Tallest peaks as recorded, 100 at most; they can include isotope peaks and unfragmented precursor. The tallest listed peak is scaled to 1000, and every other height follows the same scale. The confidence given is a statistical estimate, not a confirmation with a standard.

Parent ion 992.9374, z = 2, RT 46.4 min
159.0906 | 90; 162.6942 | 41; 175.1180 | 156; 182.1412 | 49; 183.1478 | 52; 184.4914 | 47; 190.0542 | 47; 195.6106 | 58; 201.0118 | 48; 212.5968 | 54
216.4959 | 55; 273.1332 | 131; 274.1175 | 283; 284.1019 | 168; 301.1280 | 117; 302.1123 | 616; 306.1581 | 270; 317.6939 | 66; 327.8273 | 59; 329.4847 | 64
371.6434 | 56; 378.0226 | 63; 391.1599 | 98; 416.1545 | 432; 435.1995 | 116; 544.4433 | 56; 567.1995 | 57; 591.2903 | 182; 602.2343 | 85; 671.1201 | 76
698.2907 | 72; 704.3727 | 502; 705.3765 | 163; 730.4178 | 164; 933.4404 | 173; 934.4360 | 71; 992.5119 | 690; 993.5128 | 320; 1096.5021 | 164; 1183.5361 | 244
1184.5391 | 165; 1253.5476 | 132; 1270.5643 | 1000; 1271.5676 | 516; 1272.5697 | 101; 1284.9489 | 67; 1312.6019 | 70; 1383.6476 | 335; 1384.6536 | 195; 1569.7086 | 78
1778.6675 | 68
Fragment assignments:
175.1180,y1
306.1581,y2
435.1995,y3
591.2903,y5
704.3727,y6
933.4404,y8
1096.5021,y9
1183.5361,y10
1270.5643,y11
1383.6476,y12
302.1123,b2
416.1545,b3
602.2343,b4
1253.5476,y11-NH3
284.1019,b2-H2O
698.2907,b5-NH3
274.1175,a2
273.1332,int WN-CO
301.1280,int WN
159.0906,imm. W
705.3765,y6 isotope
934.4360,y8 isotope
1184.5391,y10 isotope
1271.5676,y11 isotope
1272.5697,y11 2nd isotope
1384.6536,y12 isotope
Best candidate: DWNWISSYNDLGVEMR
How sure: confident
Competing matches: nothing close
Molecular formula: C88H125N23O28S
Calculated monoisotopic mass: 1983.8785 Da
Mass error: -9.2 ppm
Share of listed intensity explained: 72%
Backbone bonds with an ion: 12 of 15
From protein: Aminomethyltransferase (gcvT, A5FGS9)
Residues: 119-134
Protein's organism: Flavobacterium johnsoniae
Observed mass: 1983.860 Da

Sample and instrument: The sample under study is from Flavobacterium johnsoniae UW101. Proteolysis was carried out with trypsin. Data acquired on Orbitrap Fusion Lumos.